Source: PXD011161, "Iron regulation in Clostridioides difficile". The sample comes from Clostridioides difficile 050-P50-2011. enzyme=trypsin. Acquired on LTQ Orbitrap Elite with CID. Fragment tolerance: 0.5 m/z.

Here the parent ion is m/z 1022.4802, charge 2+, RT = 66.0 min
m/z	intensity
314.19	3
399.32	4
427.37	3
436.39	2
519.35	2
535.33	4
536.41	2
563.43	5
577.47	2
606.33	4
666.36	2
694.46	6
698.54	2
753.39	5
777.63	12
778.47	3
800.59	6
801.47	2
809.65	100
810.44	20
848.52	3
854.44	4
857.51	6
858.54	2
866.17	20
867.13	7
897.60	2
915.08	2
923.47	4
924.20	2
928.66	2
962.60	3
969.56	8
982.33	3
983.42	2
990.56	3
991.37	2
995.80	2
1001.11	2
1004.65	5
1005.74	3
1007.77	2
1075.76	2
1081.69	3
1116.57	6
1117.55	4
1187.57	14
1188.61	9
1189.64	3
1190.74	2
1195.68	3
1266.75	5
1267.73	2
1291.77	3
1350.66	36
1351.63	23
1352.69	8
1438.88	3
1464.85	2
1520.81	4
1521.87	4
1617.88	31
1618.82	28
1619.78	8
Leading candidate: VVDLPGIYAM[+15.9949]DTFSNEEK (prob. 99%)
Precursor mass error: -2.4 ppm; Bond coverage: 12 of 17; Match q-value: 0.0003; Protein: Ferrous iron transport protein B (feoB2, Q180B7); Residues: 49-66; Protein's organism: Clostridioides difficile; Neutral mass: 2042.946 Da; Order not fixed by the main ion series: G6-I7, N15-K18
Ions assigned:
314.19,b3
399.32,a4
427.37,b4
519.35,y4
563.43,b6-H2O
606.33,y5
694.46,b7
753.39,y6
809.65,y14^2
854.44,y7
857.51,b8
858.54,b8 M+1
866.17,y15^2
923.47,y16^2
928.66,b9
969.56,y8
1116.57,y9
1117.55,y9 M+1
1187.57,y10
1188.61,y10 M+1
1291.77,b12
1350.66,y11
1351.63,y11 M+1
1438.88,b13
1520.81,y13
1521.87,y13 M+1
1617.88,y14
1618.82,y14 M+1